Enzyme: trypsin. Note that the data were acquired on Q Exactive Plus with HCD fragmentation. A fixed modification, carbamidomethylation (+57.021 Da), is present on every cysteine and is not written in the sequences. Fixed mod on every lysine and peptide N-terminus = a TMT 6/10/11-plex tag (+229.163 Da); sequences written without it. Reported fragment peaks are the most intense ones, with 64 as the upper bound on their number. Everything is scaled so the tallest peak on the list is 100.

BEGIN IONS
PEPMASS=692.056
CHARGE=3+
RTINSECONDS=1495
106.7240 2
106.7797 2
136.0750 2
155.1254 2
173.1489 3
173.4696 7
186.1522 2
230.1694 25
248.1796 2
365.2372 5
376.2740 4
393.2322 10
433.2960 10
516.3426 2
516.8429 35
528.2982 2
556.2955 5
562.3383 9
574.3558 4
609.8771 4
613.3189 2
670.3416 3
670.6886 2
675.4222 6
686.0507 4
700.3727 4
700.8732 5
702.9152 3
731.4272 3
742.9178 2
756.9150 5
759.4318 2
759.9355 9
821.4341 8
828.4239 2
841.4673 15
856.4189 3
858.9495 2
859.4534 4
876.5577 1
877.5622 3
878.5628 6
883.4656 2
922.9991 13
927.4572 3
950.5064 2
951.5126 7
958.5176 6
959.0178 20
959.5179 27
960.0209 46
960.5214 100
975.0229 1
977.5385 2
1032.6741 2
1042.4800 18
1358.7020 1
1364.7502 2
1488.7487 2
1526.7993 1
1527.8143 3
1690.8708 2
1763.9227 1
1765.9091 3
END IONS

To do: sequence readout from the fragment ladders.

Precursor: m/z 692.056; charge: 3+; neutral mass: 2073.146 Da.

Beginning at water plus a proton (19.018), read the y ions from the C-terminus:
y1 376.2740: +357.2562 = K(+229.16)
y2 433.2960: +57.0220 = G
y3 562.3383: +129.0423 = E
y4 675.4222: +113.0839 = L/I
y5 1032.6741: +357.2519 = K(+229.16)
MH+ minus the last y ion: 1041.48 = a stretch of undetermined residues

b ladder from the N-terminus, baseline proton = 1.007:
b1 393.2322: +392.2249 = Y with the terminal +229.16
b2 556.2955: +163.0633 = Y
b3 613.3189: +57.0234 = G
b4 670.3416: +57.0227 = G
b5 856.4189: +186.0773 = W
b6 927.4572: +71.0383 = A
b7 1042.4800: +115.0228 = D

The spectrum matches YYGGWADKIEGK, whose calculated mass is 2073.150 Da. The mass differences alone cannot distinguish L from I.

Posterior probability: 99%
Peak labels:
- 376.2740: y1+
- 433.2960: y2+
- 562.3383: y3+
- 675.4222: y4+
- 1032.6741: y5+
- 516.8429: y5++
- 574.3558: y6++
- 609.8771: y7++
- 702.9152: y8++
- 731.4272: y9++
- 759.9355: y10++
- 841.4673: y11++
- 393.2322: b1+
- 556.2955: b2+
- 613.3189: b3+
- 670.3416: b4+
- 856.4189: b5+
- 927.4572: b6+
- 1042.4800: b7+
- 700.3727: b8++
- 756.9150: b9++
- 821.4341: b10++
- 365.2372: a1+
- 528.2982: a2+
- 828.4239: a5+
- 686.0507: precursor-H2O+++
- 136.0750: imm. Y
- 230.1694: cleaved tag
- 700.8732: b8++ M+1